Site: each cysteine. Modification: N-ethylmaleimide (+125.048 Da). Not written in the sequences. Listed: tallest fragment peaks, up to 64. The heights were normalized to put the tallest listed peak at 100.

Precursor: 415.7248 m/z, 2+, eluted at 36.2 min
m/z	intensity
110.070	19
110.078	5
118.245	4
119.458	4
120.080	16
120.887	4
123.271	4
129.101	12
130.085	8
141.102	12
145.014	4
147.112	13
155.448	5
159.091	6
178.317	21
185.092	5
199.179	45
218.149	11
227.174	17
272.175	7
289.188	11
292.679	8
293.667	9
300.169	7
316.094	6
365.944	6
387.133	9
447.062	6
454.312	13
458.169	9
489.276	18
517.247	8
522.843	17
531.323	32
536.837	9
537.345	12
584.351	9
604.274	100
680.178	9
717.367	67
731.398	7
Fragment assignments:
y1-H2O	129.101
y1-NH3	130.085
y1	147.112
a2	199.179
y2	218.149
b2	227.174
y3	289.188
int(SC)	316.094
int(SCA)	387.133
int(SCAA)	458.169
y4	517.247
y5	604.274
y6	717.367
Interpretation: ILSCAAK
Reliability: confident
Monoisotopic mass: 829.4368 Da; Precursor error: -2.1 ppm; Matched intensity: 53%; Bond coverage: 6 of 6; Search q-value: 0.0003; Order not fixed by the main ion series: none

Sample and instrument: The study's record names Yarrowia lipolytica and Rhodotorula toruloides. Sample conditions: strain: IFO0880; material: cells; method: label-free data-dependent acquisition, Orbitrap Fusion Lumos. The protease here was trypsin. For these spectra the fragmentation method was HCD.